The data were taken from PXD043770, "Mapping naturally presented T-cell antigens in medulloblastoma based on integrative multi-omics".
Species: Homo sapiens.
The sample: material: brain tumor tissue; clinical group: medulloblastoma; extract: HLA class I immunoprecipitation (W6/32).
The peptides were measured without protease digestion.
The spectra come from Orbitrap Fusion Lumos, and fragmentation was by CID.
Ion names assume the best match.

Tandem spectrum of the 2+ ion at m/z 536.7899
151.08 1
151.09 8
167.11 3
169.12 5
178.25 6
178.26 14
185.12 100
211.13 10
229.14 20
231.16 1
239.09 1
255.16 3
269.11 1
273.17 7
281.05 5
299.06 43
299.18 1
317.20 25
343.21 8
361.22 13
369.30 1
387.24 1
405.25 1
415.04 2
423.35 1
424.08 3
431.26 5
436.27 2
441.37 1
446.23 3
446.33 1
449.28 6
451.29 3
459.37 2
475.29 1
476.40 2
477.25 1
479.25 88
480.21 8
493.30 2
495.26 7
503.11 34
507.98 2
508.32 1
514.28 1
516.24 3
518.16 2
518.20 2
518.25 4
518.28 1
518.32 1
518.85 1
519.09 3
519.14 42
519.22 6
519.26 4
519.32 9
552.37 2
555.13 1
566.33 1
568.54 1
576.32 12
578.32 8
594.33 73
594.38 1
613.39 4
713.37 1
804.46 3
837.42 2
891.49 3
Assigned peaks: 269.11 is y2; 477.25 is b4-H2O; 479.25 is y4; 495.26 is b4; 566.33 is a5; 576.32 is b5-H2O; 578.32 is y5; 594.33 is b5; 804.46 is b7; 891.49 is b8
Call: SLFFVPLSY
Match probability: 98%
Calculated monoisotopic mass: 1071.5641 Da
Backbone bonds with an ion: 4 of 8
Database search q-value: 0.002
Protein match: Endosomal/lysosomal proton channel TMEM175 (TMEM175, Q9BSA9)
Order not shown by the fragments: S1-F4, P6-L7